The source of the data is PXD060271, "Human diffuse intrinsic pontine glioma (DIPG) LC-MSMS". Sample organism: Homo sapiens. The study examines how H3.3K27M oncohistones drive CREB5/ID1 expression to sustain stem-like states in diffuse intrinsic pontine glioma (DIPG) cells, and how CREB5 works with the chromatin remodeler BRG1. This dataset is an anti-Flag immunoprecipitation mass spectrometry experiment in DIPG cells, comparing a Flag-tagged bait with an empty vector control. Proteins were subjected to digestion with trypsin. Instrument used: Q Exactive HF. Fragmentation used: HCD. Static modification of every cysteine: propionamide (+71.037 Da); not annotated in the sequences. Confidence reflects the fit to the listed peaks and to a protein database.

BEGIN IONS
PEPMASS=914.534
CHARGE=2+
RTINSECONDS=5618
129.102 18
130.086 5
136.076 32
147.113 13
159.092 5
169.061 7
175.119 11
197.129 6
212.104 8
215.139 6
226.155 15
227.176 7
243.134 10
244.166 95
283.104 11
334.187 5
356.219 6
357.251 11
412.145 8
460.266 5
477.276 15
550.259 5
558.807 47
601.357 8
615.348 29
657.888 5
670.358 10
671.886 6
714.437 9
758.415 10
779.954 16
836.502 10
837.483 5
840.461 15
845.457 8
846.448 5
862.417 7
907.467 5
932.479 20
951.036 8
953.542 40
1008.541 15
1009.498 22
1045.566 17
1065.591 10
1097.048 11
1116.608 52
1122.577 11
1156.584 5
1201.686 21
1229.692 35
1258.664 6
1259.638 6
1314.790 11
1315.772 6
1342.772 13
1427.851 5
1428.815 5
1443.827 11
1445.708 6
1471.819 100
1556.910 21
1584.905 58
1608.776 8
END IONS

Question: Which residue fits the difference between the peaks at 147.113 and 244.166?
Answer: A gap of 97.053 fits proline (P), residue mass 97.053.

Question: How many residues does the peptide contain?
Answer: Peptide length = 16 residues.

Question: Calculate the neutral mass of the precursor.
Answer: Multiplying (m/z − 1.00728) by 2 gives a neutral mass of 1827.053 Da.

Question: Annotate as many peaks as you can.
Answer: 147.11 y1; 244.17 y2; 357.25 y3; 779.95 y13^2+; 670.36 b6; 840.46 b8; 953.54 b9; 477.28 b9^2+; 1116.61 b10; 558.81 b10^2+; 1229.69 b11; 615.35 b11^2+; 1342.77 b12; 671.89 b12^2+; 1471.82 b13; 1584.91 b14; 129.10 y1-H2O; 130.09 y1-NH3; 226.16 y2-H2O; 1443.83 a13; 1556.91 a14; 215.14 int(LE-CO); 227.18 int(LL); 243.13 int(LE); 356.22 int(LLE); 136.08 immonium Y

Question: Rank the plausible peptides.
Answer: GLVREDAVLYLLEIPK, near certain

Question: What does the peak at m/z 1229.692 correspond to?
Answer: The peak at m/z 1229.692 comes from b11, that is, the first 11 residues (GLVREDAVLYL), charge 1+.